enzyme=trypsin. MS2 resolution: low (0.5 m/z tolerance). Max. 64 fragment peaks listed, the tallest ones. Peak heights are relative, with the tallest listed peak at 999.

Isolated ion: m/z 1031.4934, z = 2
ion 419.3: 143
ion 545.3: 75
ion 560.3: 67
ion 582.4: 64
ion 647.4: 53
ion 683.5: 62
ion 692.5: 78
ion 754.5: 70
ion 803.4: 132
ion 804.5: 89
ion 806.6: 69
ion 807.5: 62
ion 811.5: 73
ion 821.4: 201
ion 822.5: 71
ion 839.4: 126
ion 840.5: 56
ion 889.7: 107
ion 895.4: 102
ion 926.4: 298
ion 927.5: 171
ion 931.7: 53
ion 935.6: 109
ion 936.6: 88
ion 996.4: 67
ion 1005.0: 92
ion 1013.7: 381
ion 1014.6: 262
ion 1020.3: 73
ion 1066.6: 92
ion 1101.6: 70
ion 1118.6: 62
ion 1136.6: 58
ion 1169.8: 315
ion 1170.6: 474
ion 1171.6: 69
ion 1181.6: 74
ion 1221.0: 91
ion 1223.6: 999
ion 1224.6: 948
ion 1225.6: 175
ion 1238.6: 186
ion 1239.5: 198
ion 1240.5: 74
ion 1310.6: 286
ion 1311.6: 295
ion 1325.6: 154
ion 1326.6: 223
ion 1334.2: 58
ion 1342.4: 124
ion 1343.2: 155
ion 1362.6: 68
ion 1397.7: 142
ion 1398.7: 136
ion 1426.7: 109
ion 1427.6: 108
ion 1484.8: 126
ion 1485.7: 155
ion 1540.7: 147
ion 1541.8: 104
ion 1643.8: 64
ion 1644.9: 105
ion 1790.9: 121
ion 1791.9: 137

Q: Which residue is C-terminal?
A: Arginine (R).

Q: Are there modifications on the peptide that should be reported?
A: None to report.

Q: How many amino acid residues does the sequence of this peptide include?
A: Length: 18 residues.

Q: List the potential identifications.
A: SIVDYSSSPSIDQTYFPR [99%]

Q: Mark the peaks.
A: y3 (419.3), b5-H2O (560.3), y4 (582.4), b6-H2O (647.4), y5 (683.5), b8-H2O (821.4), b8-H2O iso1 (822.5), b8 (839.4), b8 iso1 (840.5), y7 (926.4), y7 iso1 (927.5), y16++ (931.7), b11-H2O (1118.6), b11 (1136.6), y10 (1223.6), y10 iso1 (1224.6), y11 (1310.6), y11 iso1 (1311.6), b13-NH3 (1362.6), y12 (1397.7), y12 iso1 (1398.7), y13 (1484.8), b15 (1643.8), b16 (1790.9), b16 iso1 (1791.9)

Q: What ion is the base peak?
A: What appears at m/z 1223.6 is y10, namely the last 10 residues (PSIDQTYFPR), charge 1+.

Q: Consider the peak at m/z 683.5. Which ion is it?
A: m/z: 683.5 | Ion: y5 | Description: the last 5 residues (TYFPR), charge 1+